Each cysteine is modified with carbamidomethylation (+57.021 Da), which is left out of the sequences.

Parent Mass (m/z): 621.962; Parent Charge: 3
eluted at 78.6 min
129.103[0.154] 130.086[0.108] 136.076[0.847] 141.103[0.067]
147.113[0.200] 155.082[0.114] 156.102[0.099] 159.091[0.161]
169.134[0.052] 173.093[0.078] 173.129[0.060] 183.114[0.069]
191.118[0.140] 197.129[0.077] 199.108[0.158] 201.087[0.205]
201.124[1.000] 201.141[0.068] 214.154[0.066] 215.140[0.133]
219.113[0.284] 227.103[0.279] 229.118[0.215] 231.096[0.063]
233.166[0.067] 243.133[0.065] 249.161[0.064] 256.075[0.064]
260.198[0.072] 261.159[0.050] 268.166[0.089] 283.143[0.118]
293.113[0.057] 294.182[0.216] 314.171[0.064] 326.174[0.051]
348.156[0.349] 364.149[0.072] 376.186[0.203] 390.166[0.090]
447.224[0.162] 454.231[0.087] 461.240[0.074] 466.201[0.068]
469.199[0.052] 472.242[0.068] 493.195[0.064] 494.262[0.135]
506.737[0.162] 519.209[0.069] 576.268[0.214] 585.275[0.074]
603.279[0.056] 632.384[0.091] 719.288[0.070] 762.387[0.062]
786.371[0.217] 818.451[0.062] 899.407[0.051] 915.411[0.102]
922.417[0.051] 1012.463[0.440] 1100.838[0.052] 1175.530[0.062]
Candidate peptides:
1. DIFAEIYPEYEAEFK, 99%
Modified residues: none
Formula: C89H122N16O28
Theoretical neutral mass: 1862.8614 Da
Bond coverage: 11 of 14
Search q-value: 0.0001
Neutral mass: 1862.864 Da
Residues the ladder does not order: D1-I2, Y10-E11, A12-E13
Annotation: 129.103 is y_1-18, 130.086 is y_1-17, 136.076 is Imm-Y, 147.113 is y_1, 173.093 is AE-28 internal, 191.118 is FA-28 internal, 199.108 is PE-28 internal, 201.087 is AE internal, 201.124 is a_2, 215.140 is EI-28 internal, 219.113 is FA internal, 227.103 is PE internal, 229.118 is b_2, 233.166 is IF-28 internal, 243.133 is EI internal, 261.159 is IF internal, 293.113 is EY internal, 294.182 is y_2, 314.171 is AEI internal, 348.156 is FAE internal, 364.149 is YEA internal, 376.186 is b_3, 390.166 is YPE internal, 447.224 is b_4, 461.240 is IFAE internal, 493.195 is EYEA internal, 494.262 is y_4, 506.737 is y_8^2, 519.209 is PEYE internal, 576.268 is b_5, 719.288 is PEYEAE internal, 786.371 is y_6, 915.411 is y_7, 1012.463 is y_8, 1175.530 is y_9

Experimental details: The runs appear to be proteomic (1 µg total) injections of what may be sand samples, possibly extracted with acetic acid. They fall into two groups (e1 and e2) with three runs each. Apparently 1 µg total protein injected on a Q Exactive with a 12 cm column at room temperature; acetic acid may have been used in extraction. Peptides were generated by digestion with trypsin. Dissociation method: HCD.